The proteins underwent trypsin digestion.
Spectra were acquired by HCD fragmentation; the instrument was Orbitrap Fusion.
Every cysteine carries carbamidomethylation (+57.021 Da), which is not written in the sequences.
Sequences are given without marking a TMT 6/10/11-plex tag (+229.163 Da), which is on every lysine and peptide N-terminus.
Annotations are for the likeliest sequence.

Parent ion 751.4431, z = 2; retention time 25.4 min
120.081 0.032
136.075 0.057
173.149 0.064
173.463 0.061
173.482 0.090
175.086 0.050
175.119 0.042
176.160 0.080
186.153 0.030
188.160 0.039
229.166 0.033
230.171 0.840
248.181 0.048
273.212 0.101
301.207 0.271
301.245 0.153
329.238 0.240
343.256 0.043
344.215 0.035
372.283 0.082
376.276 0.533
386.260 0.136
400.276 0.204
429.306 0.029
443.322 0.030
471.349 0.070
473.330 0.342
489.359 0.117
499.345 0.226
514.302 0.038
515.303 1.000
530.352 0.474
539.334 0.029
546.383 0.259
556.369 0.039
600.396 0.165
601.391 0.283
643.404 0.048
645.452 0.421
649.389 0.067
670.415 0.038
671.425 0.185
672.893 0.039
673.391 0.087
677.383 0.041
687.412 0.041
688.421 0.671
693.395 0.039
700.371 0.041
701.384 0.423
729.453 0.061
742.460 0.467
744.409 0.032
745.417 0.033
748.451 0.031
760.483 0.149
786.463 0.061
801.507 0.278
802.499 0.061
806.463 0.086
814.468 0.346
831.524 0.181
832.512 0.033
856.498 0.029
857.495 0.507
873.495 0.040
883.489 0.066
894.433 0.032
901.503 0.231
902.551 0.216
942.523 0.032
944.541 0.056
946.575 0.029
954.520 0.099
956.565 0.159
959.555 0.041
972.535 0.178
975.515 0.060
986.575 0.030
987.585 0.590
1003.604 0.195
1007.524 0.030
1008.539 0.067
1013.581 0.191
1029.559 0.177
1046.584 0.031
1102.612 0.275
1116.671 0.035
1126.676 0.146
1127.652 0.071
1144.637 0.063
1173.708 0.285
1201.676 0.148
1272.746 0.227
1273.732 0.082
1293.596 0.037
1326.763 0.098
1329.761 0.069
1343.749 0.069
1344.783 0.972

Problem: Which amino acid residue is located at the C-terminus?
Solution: Residue: lysine (K).

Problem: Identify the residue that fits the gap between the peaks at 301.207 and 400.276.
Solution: Between the peaks lies a gap of 99.069, matching valine (V), for which the residue mass is 99.068.

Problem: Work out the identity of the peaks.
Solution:
y1	376.276
y2	473.330
y3	530.352
y4	601.391
y5	688.421
y6	801.507
y7	987.585
y8	1102.612
y9	1201.676
b1	301.207
b2	400.276
b3	515.303
b4	701.384
b5	814.468
b6	901.503
b7	972.535
b8	1029.559
y5-H2O	670.415
b6-H2O	883.489
b7-H2O	954.520
a1	273.212
a2	372.283
a4	673.391
a7	944.541
whole tag	230.171

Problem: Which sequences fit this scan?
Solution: AVDWISAGPK (confidence 99%)

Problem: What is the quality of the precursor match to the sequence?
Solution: That is an error of +0.7 ppm, since the calculated m/z is 751.4426.

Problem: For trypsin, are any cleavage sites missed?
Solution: No missed cleavages.